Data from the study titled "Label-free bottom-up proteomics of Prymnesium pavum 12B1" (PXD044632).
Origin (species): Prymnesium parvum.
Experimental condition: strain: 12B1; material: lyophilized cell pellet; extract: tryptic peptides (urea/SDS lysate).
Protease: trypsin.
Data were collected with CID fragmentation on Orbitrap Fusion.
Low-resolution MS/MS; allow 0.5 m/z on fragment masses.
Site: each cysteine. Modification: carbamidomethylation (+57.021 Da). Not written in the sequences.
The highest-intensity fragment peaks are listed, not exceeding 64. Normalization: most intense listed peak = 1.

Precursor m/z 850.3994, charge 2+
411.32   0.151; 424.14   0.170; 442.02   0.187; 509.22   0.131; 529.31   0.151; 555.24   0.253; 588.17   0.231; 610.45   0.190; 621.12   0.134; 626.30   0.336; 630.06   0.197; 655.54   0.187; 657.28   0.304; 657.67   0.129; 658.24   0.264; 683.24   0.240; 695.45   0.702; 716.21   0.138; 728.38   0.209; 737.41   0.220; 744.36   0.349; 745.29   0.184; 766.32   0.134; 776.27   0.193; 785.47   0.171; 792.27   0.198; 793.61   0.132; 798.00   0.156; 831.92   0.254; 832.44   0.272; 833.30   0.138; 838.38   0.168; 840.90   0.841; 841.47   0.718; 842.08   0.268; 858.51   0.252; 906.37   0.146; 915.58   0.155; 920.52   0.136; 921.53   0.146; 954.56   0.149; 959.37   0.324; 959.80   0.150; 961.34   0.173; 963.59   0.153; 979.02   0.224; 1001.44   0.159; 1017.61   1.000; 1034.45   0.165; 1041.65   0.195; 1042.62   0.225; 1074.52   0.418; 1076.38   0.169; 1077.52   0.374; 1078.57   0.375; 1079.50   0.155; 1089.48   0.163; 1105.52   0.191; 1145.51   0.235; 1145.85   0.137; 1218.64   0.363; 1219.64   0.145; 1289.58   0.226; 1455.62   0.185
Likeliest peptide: (pyro)-QNSELADTYGNLVHR
Posterior probability: 0.99
Other candidates: none found
PTMs: cyclisation to pyroglutamate on the N-terminus
Matched intensity: 29%
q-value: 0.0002
Precursor neutral mass: 1698.784 Da
Order not shown by the fragments: Q1-E4, G10-L12, V13-R15
Identified fragments: precursor-H2O²⁺ (840.90), y6 (695.45), y9 (1074.52), b6 (626.30), y8 (959.37), b5 (555.24), y7 (858.51), y10 (1145.51), b12 (1289.58), y11²⁺ (630.06), b4 (442.02), b4-H2O (424.14), a10 (1034.45), y3 (411.32)